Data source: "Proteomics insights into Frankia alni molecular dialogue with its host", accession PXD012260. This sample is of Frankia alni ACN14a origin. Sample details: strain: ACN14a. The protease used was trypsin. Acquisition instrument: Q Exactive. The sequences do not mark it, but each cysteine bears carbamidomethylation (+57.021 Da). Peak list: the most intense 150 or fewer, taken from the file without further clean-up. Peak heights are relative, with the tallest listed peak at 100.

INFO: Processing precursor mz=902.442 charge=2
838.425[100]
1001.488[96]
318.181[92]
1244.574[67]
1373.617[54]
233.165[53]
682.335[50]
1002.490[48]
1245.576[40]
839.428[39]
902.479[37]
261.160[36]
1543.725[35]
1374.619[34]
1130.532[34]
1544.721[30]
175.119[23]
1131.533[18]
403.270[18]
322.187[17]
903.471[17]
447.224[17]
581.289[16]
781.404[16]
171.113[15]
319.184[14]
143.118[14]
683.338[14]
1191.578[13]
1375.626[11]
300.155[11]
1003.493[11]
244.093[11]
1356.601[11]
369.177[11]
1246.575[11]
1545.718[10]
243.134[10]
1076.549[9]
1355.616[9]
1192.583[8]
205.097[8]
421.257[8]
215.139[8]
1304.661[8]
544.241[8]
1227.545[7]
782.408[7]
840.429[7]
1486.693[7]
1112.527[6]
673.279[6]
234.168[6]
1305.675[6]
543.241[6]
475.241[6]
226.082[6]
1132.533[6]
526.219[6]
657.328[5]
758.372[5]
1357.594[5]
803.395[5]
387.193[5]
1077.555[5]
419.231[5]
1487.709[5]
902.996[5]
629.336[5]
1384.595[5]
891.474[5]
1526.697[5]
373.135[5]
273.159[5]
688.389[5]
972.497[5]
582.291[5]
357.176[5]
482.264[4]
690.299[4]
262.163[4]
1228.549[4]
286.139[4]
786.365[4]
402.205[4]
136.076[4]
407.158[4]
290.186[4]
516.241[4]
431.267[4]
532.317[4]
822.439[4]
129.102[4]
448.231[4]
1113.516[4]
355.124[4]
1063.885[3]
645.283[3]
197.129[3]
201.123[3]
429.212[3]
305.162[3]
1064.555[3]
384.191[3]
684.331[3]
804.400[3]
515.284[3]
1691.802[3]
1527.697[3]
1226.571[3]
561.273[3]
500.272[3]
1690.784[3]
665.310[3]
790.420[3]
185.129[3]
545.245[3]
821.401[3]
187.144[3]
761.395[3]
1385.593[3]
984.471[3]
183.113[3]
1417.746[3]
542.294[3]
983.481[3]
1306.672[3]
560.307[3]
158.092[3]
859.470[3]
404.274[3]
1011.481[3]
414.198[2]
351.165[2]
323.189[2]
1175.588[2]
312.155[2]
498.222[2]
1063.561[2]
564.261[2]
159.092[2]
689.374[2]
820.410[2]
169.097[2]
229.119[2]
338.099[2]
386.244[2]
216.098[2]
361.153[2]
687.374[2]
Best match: IFGLENEYGVTCVFR, very high, 99%
Mods: only the fixed ones | Calculated monoisotopic mass: 1802.8662 Da | Cleavages seen: 14 of 14 | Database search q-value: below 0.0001 | Neutral mass: 1802.869 Da
Annotated peaks:
  175.12 y1
  322.19 y2
  421.26 y3
  581.29 y4
  682.34 y5
  781.40 y6
  838.43 y7
  1001.49 y8
  1130.53 y9
  1244.57 y10
  1373.62 y11
  1486.69 y12
  1543.73 y13
  1690.78 y14
  261.16 b2
  318.18 b3
  431.27 b4
  560.31 b5
  803.40 b7
  158.09 y1-NH3
  305.16 y2-NH3
  564.26 y4-NH3
  665.31 y5-NH3
  820.41 y7-H2O
  821.40 y7-NH3
  983.48 y8-H2O
  984.47 y8-NH3
  1112.53 y9-H2O
  1226.57 y10-H2O
  1227.55 y10-NH3
  1355.62 y11-H2O
  1356.60 y11-NH3
  1526.70 y13-NH3
  542.29 b5-H2O
  657.33 b6-NH3
  786.37 b7-NH3
  233.17 a2
  290.19 a3
  403.27 a4
  532.32 a5
  143.12 int. GL-CO
  171.11 int. GL
  183.11 int. VT-H2O
  201.12 int. VT
  205.10 int. FG
  215.14 int. LE-CO
  216.10 int. EN-CO
  226.08 int. EN-H2O
  243.13 int. LE
  244.09 int. EN
  300.16 int. GLE
  355.12 int. ENE-H2O
  357.18 int. LEN
  361.15 int. VTC
  373.14 int. ENE
  407.16 int. NEY
  414.20 int. GLEN
  447.22 int. FGLE
  136.08 Imm-Y
  234.17 a2 M+1
  262.16 b2 M+1
  319.18 b3 M+1
  323.19 y2 M+1
  404.27 a4 M+1
  448.23 int. FGLE M+1
  582.29 y4 M+1
  683.34 y5 M+1
  782.41 y6 M+1
  804.40 b7 M+1
  839.43 y7 M+1
  840.43 y7 M+2
  1002.49 y8 M+1
  1003.49 y8 M+2
  1131.53 y9 M+1
  1132.53 y9 M+2
  1228.55 y10-NH3 M+1
  1245.58 y10 M+1
  1246.58 y10 M+2
  1357.59 y11-NH3 M+1
  1374.62 y11 M+1
  1375.63 y11 M+2
  1487.71 y12 M+1
  1527.70 y13-NH3 M+1
  1544.72 y13 M+1
  1545.72 y13 M+2